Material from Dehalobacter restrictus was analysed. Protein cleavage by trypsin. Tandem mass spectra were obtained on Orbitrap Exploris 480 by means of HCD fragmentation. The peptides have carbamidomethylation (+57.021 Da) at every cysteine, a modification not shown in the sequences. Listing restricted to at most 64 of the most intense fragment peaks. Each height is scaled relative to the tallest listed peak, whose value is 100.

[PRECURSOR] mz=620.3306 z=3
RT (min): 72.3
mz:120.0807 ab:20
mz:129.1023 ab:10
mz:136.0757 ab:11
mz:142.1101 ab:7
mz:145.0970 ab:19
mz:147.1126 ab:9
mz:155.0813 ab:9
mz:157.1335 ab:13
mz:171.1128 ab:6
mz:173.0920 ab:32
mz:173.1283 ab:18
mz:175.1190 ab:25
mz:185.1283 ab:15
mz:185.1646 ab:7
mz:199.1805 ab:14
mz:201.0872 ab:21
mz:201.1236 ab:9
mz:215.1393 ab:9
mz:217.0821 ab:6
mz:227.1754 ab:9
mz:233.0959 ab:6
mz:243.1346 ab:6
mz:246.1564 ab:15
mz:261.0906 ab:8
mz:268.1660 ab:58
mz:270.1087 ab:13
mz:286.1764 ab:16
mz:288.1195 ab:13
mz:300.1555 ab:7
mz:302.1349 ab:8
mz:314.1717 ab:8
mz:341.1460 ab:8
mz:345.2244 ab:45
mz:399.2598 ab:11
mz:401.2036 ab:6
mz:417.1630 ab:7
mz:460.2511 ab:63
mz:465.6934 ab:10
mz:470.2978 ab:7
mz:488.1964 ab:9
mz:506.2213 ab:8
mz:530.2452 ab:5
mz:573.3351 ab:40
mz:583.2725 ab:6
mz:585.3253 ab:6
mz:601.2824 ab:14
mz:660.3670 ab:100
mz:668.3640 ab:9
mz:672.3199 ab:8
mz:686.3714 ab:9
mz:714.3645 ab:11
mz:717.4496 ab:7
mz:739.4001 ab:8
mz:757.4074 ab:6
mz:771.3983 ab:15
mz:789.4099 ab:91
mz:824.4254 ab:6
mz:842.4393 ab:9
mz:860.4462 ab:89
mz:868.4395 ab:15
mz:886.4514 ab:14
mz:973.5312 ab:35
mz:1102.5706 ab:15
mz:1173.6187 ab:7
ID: ATILADTAELAESIDVAR
Estimated confidence: firm, 99%
Modified residues: none | Monoisotopic mass: 1857.9684 Da | Precursor mass error: +0.9 ppm | Matched intensity: 85% | Cleavages seen: 16 of 17 | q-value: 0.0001 | Protein match: ATP synthase epsilon chain (atpC, A0A857DL84) | Organism: Dehalobacter restrictus | Precursor neutral mass: 1857.970 Da | Order not fixed by the main ion series: A1-T2
Explained peaks:
mz:120.0807 ab:20 [unknown]
mz:129.1023 ab:10 [unknown]
mz:136.0757 ab:11 [unknown]
mz:142.1101 ab:7 [unknown]
mz:145.0970 ab:19 [a2]
mz:147.1126 ab:9 [unknown]
mz:155.0813 ab:9 [b2-H2O]
mz:157.1335 ab:13 [LA-CO internal]
mz:171.1128 ab:6 [VA internal]
mz:173.0920 ab:32 [b2]
mz:173.1283 ab:18 [SI-CO internal]
mz:175.1190 ab:25 [y1]
mz:185.1283 ab:15 [LA internal]
mz:185.1646 ab:7 [unknown]
mz:199.1805 ab:14 [IL-CO internal]
mz:201.0872 ab:21 [AE internal]
mz:201.1236 ab:9 [SI internal]
mz:215.1393 ab:9 [TI internal]
mz:217.0821 ab:6 [DT internal]
mz:227.1754 ab:9 [IL internal]
mz:233.0959 ab:6 [unknown]
mz:243.1346 ab:6 [EL internal]
mz:246.1564 ab:15 [y2]
mz:261.0906 ab:8 [unknown]
mz:268.1660 ab:58 [b3-H2O]
mz:270.1087 ab:13 [ADT-H2O internal]
mz:286.1764 ab:16 [b3]
mz:288.1195 ab:13 [ADT internal]
mz:300.1555 ab:7 [LAD internal]
mz:302.1349 ab:8 [TAE internal]
mz:314.1717 ab:8 [AEL internal]
mz:341.1460 ab:8 [unknown]
mz:345.2244 ab:45 [y3]
mz:399.2598 ab:11 [b4]
mz:401.2036 ab:6 [LADT internal]
mz:417.1630 ab:7 [DTAE internal]
mz:460.2511 ab:63 [y4]
mz:465.6934 ab:10 [unknown]
mz:470.2978 ab:7 [b5]
mz:488.1964 ab:9 [unknown]
mz:506.2213 ab:8 [unknown]
mz:530.2452 ab:5 [unknown]
mz:573.3351 ab:40 [y5]
mz:583.2725 ab:6 [unknown]
mz:585.3253 ab:6 [b6]
mz:601.2824 ab:14 [unknown]
mz:660.3670 ab:100 [y6]
mz:668.3640 ab:9 [b7-H2O]
mz:672.3199 ab:8 [unknown]
mz:686.3714 ab:9 [b7]
mz:714.3645 ab:11 [unknown]
mz:717.4496 ab:7 [unknown]
mz:739.4001 ab:8 [b8-H2O]
mz:757.4074 ab:6 [b8]
mz:771.3983 ab:15 [y7-H2O]
mz:789.4099 ab:91 [y7]
mz:824.4254 ab:6 [unknown]
mz:842.4393 ab:9 [y8-H2O]
mz:860.4462 ab:89 [y8]
mz:868.4395 ab:15 [b9-H2O]
mz:886.4514 ab:14 [b9]
mz:973.5312 ab:35 [y9]
mz:1102.5706 ab:15 [y10]
mz:1173.6187 ab:7 [y11]